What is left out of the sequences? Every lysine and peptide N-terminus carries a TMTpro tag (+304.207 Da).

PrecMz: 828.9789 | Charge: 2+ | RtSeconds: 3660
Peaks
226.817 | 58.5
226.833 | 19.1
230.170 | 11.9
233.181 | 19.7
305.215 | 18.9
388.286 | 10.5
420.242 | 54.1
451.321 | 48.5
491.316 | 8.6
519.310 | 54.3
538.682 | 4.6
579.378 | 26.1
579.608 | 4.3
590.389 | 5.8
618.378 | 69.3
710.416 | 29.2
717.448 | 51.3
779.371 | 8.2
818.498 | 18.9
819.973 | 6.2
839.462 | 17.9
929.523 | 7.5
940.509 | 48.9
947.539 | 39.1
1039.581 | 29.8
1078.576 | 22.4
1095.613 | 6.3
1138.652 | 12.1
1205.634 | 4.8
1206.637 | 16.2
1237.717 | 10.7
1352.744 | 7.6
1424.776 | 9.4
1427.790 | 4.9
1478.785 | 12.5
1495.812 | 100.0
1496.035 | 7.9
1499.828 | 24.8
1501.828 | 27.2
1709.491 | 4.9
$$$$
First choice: DVVVTEMQK
Chance of being right: 99%
PTMs: only the fixed ones; Monoisotopic mass: 1655.9413 Da; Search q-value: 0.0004; Observed mass: 1655.943 Da; Residues whose order the peaks leave open: none
Assigned peaks: y1+ at 451.321, y2+ at 579.378, y3+ at 710.416, y4+ at 839.462, y5+ at 940.509, y6+ at 1039.581, y7+ at 1138.652, y8+ at 1237.717, b1+ at 420.242, b2+ at 519.310, b3+ at 618.378, b4+ at 717.448, b5+ at 818.498, b6+ at 947.539, b7+ at 1078.576, b8+ at 1206.637, b6-H2O+ at 929.523, a2+ at 491.316, a3+ at 590.389, precursor-H2O++ at 819.973, tag ion at 305.215

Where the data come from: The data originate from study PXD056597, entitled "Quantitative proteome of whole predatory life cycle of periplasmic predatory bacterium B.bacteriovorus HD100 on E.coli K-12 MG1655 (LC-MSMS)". Derived from Bdellovibrio bacteriovorus HD100. Conditions of this sample: strain: HD100 and K-12 MG1655; material: cell pellet; genotype: wild type; medium: Ca/HEPES buffer. For digestion, trypsin was used. Recorded on Orbitrap Fusion Lumos.